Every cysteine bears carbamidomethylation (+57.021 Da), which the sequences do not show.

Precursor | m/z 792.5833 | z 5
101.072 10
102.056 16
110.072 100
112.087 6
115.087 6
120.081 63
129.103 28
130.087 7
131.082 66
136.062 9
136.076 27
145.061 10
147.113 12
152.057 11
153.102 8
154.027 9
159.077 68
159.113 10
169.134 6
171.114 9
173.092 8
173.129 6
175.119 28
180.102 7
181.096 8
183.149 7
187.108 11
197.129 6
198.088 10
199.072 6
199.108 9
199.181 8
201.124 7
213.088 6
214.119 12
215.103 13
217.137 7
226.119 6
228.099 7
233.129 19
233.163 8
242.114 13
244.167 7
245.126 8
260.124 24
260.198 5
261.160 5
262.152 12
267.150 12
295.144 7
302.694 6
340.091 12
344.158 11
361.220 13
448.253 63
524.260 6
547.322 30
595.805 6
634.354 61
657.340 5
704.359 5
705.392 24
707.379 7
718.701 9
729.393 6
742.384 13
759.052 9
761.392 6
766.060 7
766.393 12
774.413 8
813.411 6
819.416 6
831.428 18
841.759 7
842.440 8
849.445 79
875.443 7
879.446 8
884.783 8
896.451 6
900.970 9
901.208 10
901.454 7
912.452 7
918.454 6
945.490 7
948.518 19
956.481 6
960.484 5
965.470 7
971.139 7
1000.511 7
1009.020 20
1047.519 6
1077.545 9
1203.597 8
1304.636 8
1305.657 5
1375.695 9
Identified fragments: none made
Peptide call: none found
Observed mass: 3957.880 Da

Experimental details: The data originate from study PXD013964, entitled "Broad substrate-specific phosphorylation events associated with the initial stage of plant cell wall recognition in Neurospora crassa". The sample is from Neurospora crassa. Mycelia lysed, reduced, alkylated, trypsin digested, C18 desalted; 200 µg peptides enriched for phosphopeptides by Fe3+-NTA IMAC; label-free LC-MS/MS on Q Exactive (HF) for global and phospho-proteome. Sample conditions: strain: FGSC 2489; genotype: wild type; medium: Vogel's salts, pre-grown on 2% sucrose; treatment: glucomannodextrins; dose: 2 mM; time: 2 minute; extract: IMAC phosphopeptide enrichment.